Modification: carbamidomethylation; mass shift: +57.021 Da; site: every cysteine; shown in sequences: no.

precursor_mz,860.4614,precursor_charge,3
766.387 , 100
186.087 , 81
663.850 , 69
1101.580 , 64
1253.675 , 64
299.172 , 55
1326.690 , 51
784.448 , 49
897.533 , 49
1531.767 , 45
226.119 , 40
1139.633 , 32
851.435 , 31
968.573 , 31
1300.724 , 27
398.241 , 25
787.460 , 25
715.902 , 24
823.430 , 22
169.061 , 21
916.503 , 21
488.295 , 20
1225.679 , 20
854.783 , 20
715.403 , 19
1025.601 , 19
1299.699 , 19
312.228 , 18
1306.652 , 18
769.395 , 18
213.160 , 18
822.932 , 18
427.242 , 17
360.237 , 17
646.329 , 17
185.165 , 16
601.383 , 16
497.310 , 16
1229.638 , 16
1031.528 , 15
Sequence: (carb)-NLRPFLIAGNNPQGQEWLQGRK [80%]
Neutral mass: 2578.362 Da
Identified fragments:
internal QG	186.087
internal PQ	226.119
internal LQG	299.172
y3	360.237
b3	427.242
y4	488.295
y5	601.383
y11++	663.850
b6	784.448
y6	787.460
b15-H2O++	823.430
prec-NH3+++	854.783
b7	897.533
y7	916.503
b8	968.573
y9	1101.580
b10	1139.633
a11	1225.679
y10	1229.638
b11	1253.675
y11	1326.690

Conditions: organism=Arabidopsis thaliana. Sample details: strain: Columbia-0; material: germinating seeds; genotype: wild type; extract: total protein, chloroform/methanol precipitation, tryptic digest. Enzymatic digestion was performed using trypsin. Acquired on Q Exactive HF with HCD.